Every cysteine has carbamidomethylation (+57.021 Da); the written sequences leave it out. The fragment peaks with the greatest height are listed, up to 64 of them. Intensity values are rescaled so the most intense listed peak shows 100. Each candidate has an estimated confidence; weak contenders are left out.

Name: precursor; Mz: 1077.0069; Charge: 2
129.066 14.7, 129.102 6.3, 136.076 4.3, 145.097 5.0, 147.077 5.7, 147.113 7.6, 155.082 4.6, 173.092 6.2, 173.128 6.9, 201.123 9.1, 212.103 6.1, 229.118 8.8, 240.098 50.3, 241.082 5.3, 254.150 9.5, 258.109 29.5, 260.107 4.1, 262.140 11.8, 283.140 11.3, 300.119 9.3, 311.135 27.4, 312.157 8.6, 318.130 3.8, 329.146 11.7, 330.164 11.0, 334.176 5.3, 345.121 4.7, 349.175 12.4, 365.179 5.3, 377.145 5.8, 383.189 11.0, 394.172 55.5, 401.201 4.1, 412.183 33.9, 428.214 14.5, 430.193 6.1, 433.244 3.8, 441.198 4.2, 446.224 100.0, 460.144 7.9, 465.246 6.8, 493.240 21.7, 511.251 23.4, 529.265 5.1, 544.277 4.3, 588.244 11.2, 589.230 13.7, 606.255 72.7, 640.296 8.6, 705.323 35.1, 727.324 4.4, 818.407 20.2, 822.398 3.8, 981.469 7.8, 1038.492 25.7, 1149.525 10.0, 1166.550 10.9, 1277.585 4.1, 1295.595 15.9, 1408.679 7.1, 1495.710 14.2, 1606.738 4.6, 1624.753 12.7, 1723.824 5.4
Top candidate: EQATVESLEQGYIVCPSDK [0.99]
Formula: C91H145N23O35S | Mass error: -0.1 ppm | Matched intensity: 80% | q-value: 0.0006 | Precursor neutral mass: 2151.999 Da
Labelled peaks:
y1-H2O: 129.102
immonium Y: 136.076
AT-CO internal: 145.097
y1: 147.113
AT-H2O internal: 155.082
AT internal: 173.092
TV-CO internal: 173.128
TV internal: 201.123
VE internal: 229.118
b2-H2O: 240.098
b2-NH3: 241.082
b2: 258.109
VC internal: 260.107
y2: 262.140
PSD internal: 300.119
b3-H2O: 311.135
TVE-H2O internal: 312.157
b3: 329.146
TVE internal: 330.164
GYI internal: 334.176
CPS internal: 345.121
y3: 349.175
ATVE internal: 401.201
b4-H2O: 412.183
y4-H2O: 428.214
b4: 430.193
GYIV internal: 433.244
y4: 446.224
b5-H2O: 511.251
b5: 529.265
y5-H2O: 588.244
y5-NH3: 589.230
y5: 606.255
b6-H2O: 640.296
y6: 705.323
b7-H2O: 727.324
y7: 818.407
y8: 981.469
y9: 1038.492
y10-NH3: 1149.525
y10: 1166.550
y11-H2O: 1277.585
y11: 1295.595
y12: 1408.679
y13: 1495.710
y14-H2O: 1606.738
y14: 1624.753
y15: 1723.824

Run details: Species listed for the study: Spodoptera frugiperda and Trichoplusia ni. Sample conditions: strain: Sf21; material: cells; extract: tryptic peptides, high pH reversed-phase prefractionated; method: MaxQuant Andromeda peak list, HCD FTMS. Cleavage enzyme: trypsin. Fragments with a clear isotope pattern were recalculated as singly charged ions.